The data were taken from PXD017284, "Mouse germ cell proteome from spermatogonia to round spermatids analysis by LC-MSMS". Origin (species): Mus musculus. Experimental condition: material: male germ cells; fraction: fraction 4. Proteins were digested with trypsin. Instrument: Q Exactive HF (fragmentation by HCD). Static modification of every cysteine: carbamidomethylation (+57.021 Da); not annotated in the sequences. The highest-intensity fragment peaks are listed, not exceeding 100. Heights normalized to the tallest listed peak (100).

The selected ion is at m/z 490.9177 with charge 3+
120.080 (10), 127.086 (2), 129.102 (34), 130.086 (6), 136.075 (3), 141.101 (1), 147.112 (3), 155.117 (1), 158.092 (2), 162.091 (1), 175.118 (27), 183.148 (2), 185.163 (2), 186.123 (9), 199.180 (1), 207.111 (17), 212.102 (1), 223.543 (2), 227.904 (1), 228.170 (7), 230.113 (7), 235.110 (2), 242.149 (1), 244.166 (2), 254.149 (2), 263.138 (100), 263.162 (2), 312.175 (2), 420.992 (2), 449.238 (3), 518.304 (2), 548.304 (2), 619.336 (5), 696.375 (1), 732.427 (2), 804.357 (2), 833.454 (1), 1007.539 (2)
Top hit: SFTQSSTLAVHHR, probability 99%
Modifications: none
Formula: C63H99N21O20
Matched intensity: 27%
Bonds covered: 8 of 12
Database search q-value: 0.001
Assignments: 175.118 -> y1, 312.175 -> y2, 449.238 -> y3, 548.304 -> y4, 619.336 -> y5, 732.427 -> y6, 1007.539 -> y9, 235.110 -> b2, 158.092 -> y1-NH3, 207.111 -> a2, 120.080 -> imm F